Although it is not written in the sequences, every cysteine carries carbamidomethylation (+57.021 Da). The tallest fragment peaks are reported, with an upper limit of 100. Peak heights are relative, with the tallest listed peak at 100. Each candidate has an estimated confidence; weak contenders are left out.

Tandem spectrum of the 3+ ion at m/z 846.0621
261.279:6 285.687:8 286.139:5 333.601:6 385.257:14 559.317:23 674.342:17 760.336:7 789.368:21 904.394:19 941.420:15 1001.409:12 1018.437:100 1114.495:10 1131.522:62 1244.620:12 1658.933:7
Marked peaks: 385.26: y3 +PLR; 559.32: y5 +SS; 674.34: y6 +D; 789.37: y7 +D; 904.39: y8 +D; 1018.44: y9 +N; 1131.52: y10 +L; 286.14: b3 +IGD; 941.42: b8; 1001.41: y9-NH3; 1114.50: y10-NH3
Hits:
1. IGDEYTVYYTSILNDDDSSPLR: 0.90
Formula: C111H166N26O42
Calculated mass: 2535.1653 Da
Mass error: -0.3 ppm
Explained intensity: 87%
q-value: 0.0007
Precursor neutral mass: 2535.164 Da

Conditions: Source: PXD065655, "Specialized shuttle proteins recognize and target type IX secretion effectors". Sample species: Flavobacterium johnsoniae. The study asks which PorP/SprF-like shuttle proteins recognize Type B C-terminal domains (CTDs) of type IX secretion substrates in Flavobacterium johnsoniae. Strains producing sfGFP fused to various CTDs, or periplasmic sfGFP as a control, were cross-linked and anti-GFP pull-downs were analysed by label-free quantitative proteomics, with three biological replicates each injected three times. The sample: strain: CJ1827 (streptomycin-resistant derivative of ATCC 17061); material: cell lysate; medium: Casitone Yeast Extract (CYE); extract: anti-GFP co-immunoprecipitation after DSSO cross-linking. Proteolysis was carried out with trypsin. Mass spectrometer used: Q Exactive Plus. Fragments with a clear isotope pattern were recalculated as singly charged ions.